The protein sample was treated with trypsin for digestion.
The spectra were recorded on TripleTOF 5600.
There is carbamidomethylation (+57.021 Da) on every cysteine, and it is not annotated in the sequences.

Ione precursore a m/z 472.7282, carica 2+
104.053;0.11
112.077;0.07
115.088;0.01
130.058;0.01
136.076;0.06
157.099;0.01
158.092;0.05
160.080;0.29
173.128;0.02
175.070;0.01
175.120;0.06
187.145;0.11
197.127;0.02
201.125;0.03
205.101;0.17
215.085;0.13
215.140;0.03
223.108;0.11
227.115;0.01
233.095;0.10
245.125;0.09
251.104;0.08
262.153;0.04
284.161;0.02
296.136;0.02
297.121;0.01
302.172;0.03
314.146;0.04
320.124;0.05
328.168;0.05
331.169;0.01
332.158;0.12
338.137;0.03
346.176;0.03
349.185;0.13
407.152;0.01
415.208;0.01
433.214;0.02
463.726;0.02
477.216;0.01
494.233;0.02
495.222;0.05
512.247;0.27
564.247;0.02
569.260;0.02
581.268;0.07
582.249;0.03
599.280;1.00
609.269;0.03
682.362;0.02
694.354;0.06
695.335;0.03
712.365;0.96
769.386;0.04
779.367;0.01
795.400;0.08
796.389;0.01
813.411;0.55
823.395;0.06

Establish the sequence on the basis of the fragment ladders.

The precursor at m/z 472.7282 with charge 2+ has a neutral mass of 943.442 Da.

Reading the y ions from the C-terminus, with water plus a proton (19.018) as the start:
y1 175.120: +156.102 = R
y2 262.153: +87.033 = S
y3 349.185: +87.032 = S
y4 512.247: +163.062 = Y
y5 599.280: +87.033 = S
y6 712.365: +113.085 = L/I
y7 813.411: +101.046 = T
Difference between MH+ and the last y ion: 131.04 = M

Starting from a proton (1.007), the b series reads from the N-terminus:
b2 233.095: +232.088 = possibly M + T (order not shown)
b3 346.176: +113.081 = L/I
b4 433.214: +87.038 = S

Match = MTLSYSSR, mass (calc.) = 943.443 Da. Caveat: nothing in these steps tells L from I.

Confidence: 99%
What each peak is: 104.053 immonium M | 136.076 immonium Y | 158.092 y(1)-NH3 | 173.128 int LS-CO | 175.070 int SS | 175.120 y(1) | 187.145 int TL-CO | 197.127 int TL-H2O | 201.125 int LS | 205.101 a(2) | 215.085 b(2)-H2O | 215.140 int TL | 223.108 int SY-CO | 233.095 b(2) | 245.125 y(2)-NH3 | 251.104 int SY | 262.153 y(2) | 284.161 int TLS-H2O | 302.172 int TLS | 320.124 int SYS-H2O | 328.168 b(3)-H2O | 331.169 y(3)-H2O | 332.158 y(3)-NH3 | 338.137 int SYS | 346.176 b(3) | 349.185 y(3) | 415.208 b(4)-H2O | 433.214 b(4) | 463.726 parent-H2O++ | 494.233 y(4)-H2O | 495.222 y(4)-NH3 | 512.247 y(4) | 581.268 y(5)-H2O | 582.249 y(5)-NH3 | 599.280 y(5) | 694.354 y(6)-H2O | 695.335 y(6)-NH3 | 712.365 y(6) | 795.400 y(7)-H2O | 796.389 y(7)-NH3 | 813.411 y(7)